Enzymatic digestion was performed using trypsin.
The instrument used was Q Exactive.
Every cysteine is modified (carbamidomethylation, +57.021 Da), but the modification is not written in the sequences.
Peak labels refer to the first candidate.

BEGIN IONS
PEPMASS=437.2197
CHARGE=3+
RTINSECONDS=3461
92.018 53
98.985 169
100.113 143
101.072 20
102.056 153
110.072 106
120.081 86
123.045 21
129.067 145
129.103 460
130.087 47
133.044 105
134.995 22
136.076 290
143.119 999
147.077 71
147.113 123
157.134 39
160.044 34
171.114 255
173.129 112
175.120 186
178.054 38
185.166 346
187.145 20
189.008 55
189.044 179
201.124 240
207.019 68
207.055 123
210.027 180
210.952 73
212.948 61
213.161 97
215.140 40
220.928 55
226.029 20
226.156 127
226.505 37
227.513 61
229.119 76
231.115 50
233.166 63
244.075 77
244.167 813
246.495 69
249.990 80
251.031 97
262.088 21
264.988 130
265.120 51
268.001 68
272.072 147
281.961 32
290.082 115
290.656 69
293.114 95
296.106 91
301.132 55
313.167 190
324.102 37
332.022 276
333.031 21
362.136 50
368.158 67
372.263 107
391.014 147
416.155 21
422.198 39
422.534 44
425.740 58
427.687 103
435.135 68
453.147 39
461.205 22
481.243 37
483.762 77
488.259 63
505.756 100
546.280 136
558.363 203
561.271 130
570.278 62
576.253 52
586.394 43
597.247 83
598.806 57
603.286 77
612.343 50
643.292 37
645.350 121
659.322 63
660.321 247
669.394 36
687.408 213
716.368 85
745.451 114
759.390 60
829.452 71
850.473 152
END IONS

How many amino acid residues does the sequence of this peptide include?
Length: 11 residues.

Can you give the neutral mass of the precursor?
1308.637 Da, the result of (m/z minus 1.00728) times 3.

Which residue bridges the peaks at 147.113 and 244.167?
The spacing comes out at 97.054. That corresponds to proline (P), residue mass 97.053.

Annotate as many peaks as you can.
- 147.113: y1
- 244.167: y2
- 372.263: y3
- 558.363: y5
- 687.408: y6
- 850.473: y7
- 425.740: y7^2+
- 505.756: y8^2+
- 570.278: y9^2+
- 171.114: b2
- 129.103: y1-18
- 130.087: y1-17
- 226.156: y2-18
- 669.394: y6-18
- 561.271: y9-18^2+
- 143.119: a2
- 435.135: ECY-18 internal
- 453.147: ECY internal
- 102.056: imm E
- 133.044: imm C(cam)
- 136.076: imm Y

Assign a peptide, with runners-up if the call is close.
GLECYESVKPK (0.99)

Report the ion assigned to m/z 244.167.
Peak m/z 244.167 -> y2: the last 2 residues (PK), charge 1+.

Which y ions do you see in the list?
y1, y2, y3, y5, y6, y7, y8 and y9.

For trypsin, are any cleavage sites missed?
It has none.